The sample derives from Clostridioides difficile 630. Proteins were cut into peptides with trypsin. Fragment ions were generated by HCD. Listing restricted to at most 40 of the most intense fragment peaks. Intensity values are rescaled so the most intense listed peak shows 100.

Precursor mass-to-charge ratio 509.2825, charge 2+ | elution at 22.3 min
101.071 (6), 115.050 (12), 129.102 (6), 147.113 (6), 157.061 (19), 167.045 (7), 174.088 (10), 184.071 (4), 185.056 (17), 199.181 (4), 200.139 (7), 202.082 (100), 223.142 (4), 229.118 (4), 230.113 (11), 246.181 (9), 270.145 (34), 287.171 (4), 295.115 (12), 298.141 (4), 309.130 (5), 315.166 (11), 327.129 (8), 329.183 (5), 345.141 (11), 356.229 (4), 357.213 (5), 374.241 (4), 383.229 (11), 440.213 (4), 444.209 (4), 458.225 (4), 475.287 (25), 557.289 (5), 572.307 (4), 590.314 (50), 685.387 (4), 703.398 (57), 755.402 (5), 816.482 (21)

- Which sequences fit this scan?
  SNILDTQVK
Certainty: secure, 99%

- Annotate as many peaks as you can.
  - 147.113: y1
- 246.181: y2
- 374.241: y3
- 475.287: y4
- 590.314: y5
- 703.398: y6
- 816.482: y7
- 202.082: b2
- 315.166: b3
- 129.102: y1-H2O
- 356.229: y3-H2O
- 357.213: y3-NH3
- 572.307: y5-H2O
- 685.387: y6-H2O
- 184.071: b2-H2O
- 185.056: b2-NH3
- 298.141: b3-NH3
- 174.088: a2
- 287.171: a3
- 229.118: LD internal
- 230.113: TQ internal
- 327.129: DTQ-H2O internal
- 329.183: TQV internal
- 345.141: DTQ internal
- 444.209: DTQV internal
- 458.225: LDTQ internal
- 101.071: imm(Q)

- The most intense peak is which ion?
  The identity of the m/z 202.082 peak is b2: the first 2 residues (SN), charge 1+.

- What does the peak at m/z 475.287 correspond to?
  m/z 475.287 is assigned as y4, that is, the last 4 residues (TQVK), charge 1+.